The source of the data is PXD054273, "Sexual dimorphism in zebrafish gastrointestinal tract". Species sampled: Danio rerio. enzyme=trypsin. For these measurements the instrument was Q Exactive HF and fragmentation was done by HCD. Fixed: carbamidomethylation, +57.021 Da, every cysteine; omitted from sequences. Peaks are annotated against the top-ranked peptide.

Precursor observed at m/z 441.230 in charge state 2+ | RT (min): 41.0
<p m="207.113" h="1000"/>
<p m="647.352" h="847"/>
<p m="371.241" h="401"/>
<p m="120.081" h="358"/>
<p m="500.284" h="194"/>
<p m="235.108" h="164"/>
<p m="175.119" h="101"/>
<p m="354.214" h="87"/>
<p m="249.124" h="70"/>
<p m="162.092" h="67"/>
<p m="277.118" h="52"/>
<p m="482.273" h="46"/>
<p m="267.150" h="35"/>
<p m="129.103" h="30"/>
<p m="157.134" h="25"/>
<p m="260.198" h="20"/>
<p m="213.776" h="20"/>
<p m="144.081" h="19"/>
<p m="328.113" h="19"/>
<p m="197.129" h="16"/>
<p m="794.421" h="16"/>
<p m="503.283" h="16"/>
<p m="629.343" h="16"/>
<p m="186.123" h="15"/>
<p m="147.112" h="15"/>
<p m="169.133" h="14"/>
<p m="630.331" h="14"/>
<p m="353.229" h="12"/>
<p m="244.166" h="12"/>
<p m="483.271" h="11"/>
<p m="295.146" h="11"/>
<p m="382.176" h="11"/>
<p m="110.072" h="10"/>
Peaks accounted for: [(175.119, "y(1)"), (371.241, "y(3)"), (500.284, "y(4)"), (647.352, "y(5)"), (794.421, "y(6)"), (235.108, "b(2)"), (382.176, "b(3)"), (353.229, "y(3)-H2O"), (354.214, "y(3)-NH3"), (482.273, "y(4)-H2O"), (629.343, "y(5)-H2O"), (630.331, "y(5)-NH3"), (207.113, "a(2)"), (169.133, "int(PV-CO)"), (197.129, "int(PV)"), (249.124, "int(FE-CO)"), (267.150, "int(FF-CO)"), (277.118, "int(FE)"), (295.146, "int(FF)"), (120.081, "F immonium")]
Rank 1: SFFEPVR
Confidence: 99%
PTMs: none | Formula: C42H60N10O11 | Monoisotopic mass: 880.4443 Da | Share of listed intensity explained: 93% | Cleavages seen: 5 of 6 | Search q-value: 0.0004 | Source protein: Xanthine dehydrogenase/oxidase (xdh, E7F022) | Organism: Danio rerio | Residues the ladder does not order: P5-V6